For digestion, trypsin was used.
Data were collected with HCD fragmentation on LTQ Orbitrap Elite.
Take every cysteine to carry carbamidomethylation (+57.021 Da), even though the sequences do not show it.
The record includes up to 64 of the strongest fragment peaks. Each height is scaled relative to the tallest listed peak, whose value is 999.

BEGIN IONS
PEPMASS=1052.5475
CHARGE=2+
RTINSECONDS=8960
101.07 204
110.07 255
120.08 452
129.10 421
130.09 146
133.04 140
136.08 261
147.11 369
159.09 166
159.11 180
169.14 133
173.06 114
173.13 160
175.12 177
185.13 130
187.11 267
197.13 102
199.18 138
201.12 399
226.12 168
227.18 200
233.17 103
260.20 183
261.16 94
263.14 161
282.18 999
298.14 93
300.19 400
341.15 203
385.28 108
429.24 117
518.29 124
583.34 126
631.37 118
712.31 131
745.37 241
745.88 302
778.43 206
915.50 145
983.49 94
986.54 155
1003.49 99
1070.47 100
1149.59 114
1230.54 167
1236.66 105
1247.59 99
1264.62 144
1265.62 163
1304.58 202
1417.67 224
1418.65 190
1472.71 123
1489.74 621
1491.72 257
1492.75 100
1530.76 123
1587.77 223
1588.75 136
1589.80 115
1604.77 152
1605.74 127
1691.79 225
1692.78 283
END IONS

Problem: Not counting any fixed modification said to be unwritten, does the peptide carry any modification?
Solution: None to report.

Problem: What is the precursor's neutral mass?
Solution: A neutral mass of 2103.080 Da follows from (m/z − 1.00728) × 2.

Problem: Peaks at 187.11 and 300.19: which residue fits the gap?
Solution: They sit 113.08 apart, and that matches leucine or isoleucine (L/I) (residue mass 113.08).

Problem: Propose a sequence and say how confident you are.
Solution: VSILSDPQDYAHFLEELK
Match confidence: fairly high, 90%

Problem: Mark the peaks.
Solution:
m/z 147.11: y1
m/z 260.20: y2
m/z 518.29: y4
m/z 631.37: y5
m/z 778.43: y6
m/z 915.50: y7
m/z 986.54: y8
m/z 1149.59: y9
m/z 1264.62: y10
m/z 1489.74: y12
m/z 745.37: y12²⁺
m/z 1604.77: y13
m/z 1691.79: y14
m/z 187.11: b2
m/z 300.19: b3
m/z 129.10: y1-H2O
m/z 130.09: y1-NH3
m/z 1247.59: y10-NH3
m/z 1472.71: y12-NH3
m/z 282.18: b3-H2O
m/z 159.11: a2
m/z 173.13: internal SI-CO
m/z 199.18: internal IL-CO
m/z 201.12: internal SI
m/z 226.12: internal PQ
m/z 227.18: internal IL
m/z 341.15: internal DPQ
m/z 429.24: internal ILSD
m/z 712.31: internal PQDYAH
m/z 101.07: imm Q
m/z 110.07: imm H
m/z 120.08: imm F
m/z 136.08: imm Y
m/z 745.88: y12²⁺ isotope
m/z 1265.62: y10 isotope
m/z 1692.78: y14 isotope

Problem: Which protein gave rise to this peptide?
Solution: Bifunctional phosphoribosylaminoimidazolecarboxamide formyltransferase/IMP cyclohydrolase (ADE17, Q5A6R2), residues 145 to 162.